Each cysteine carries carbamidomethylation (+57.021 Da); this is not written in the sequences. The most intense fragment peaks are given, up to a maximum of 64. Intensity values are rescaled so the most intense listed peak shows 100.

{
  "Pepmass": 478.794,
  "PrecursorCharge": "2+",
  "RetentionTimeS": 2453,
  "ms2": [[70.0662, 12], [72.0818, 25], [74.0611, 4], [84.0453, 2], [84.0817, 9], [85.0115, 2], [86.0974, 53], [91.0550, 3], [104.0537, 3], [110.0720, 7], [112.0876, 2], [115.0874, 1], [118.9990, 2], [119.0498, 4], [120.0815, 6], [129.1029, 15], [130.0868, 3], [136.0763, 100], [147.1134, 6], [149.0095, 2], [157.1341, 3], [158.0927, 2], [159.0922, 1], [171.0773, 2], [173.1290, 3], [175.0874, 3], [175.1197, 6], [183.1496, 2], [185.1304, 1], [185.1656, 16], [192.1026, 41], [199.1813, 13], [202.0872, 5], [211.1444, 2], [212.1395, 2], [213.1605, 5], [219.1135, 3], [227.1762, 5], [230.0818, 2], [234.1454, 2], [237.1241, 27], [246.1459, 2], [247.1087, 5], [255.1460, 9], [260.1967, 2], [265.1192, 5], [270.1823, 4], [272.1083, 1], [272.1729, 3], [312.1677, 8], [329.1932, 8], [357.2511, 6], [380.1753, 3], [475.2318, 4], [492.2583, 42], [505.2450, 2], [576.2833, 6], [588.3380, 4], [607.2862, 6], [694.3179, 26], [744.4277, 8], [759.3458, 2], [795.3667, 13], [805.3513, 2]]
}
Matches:
1. VLGVSGSPIK (confidence 99%)
Backbone bonds with an ion: 6 of 9 | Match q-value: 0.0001 | Protein's organism: Kuenenia stuttgartiensis | Neutral mass: 955.573 Da
Peak assignments:
- 70.0662: imm P
- 72.0818: imm V
- 84.0817: imm K-NH3
- 86.0974: imm L/I
- 129.1029: y1-H2O
- 130.0868: y1-NH3
- 147.1134: y1
- 185.1656: a2
- 213.1605: b2
- 260.1967: y2
- 270.1823: b3
- 357.2511: y3
- 588.3380: y6
- 744.4277: y8

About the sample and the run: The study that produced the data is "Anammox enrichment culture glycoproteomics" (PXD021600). Species listed for the study: Candidatus Kuenenia stuttgartensis and Candidatus Brocadia sapporoensis. The study characterises the surface-layer protein glycosylation of anammox bacteria, mainly Ca. Kuenenia stuttgartiensis, using a new untargeted glycoproteomics approach that bins glycan masses from high-resolution shotgun proteomics data. Enrichment culture biomass and a gel-isolated putative surface-layer protein of Ca. Brocadia sapporoensis were analysed. Sample details: material: enrichment culture biomass. Peptides were generated by digestion with trypsin. For these measurements the instrument was Q Exactive and fragmentation was done by HCD.